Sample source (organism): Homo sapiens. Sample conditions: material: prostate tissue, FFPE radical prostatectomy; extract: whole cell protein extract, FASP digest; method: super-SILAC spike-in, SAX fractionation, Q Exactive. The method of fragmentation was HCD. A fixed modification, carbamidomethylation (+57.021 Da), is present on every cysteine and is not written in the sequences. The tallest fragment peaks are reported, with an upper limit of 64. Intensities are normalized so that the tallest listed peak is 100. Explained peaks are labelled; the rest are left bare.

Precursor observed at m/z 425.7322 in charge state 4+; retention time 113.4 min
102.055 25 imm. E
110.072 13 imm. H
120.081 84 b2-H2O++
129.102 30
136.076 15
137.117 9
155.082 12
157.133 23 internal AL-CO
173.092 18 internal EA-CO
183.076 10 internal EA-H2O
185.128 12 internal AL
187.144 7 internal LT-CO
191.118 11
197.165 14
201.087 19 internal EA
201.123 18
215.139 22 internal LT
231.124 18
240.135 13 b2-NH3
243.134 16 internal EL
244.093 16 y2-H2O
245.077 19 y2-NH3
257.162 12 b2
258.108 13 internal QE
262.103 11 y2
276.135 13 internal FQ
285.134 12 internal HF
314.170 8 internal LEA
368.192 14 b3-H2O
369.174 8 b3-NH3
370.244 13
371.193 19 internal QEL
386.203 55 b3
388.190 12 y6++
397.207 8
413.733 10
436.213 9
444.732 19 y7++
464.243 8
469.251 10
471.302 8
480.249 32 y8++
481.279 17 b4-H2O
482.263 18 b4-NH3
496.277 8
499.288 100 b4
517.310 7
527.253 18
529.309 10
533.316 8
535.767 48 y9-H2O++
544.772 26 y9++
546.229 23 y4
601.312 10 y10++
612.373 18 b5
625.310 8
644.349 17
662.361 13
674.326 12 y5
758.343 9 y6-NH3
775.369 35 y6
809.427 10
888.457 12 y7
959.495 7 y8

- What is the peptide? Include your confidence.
  KQELLEALTKHFQD
Reliability: 99%

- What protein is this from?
  X-ray repair cross-complementing protein 6 (XRCC6, P12956), residues 596 to 609.

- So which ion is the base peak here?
  m/z: 499.288 | Ion: b4 | Description: the first 4 residues (KQEL), charge 1+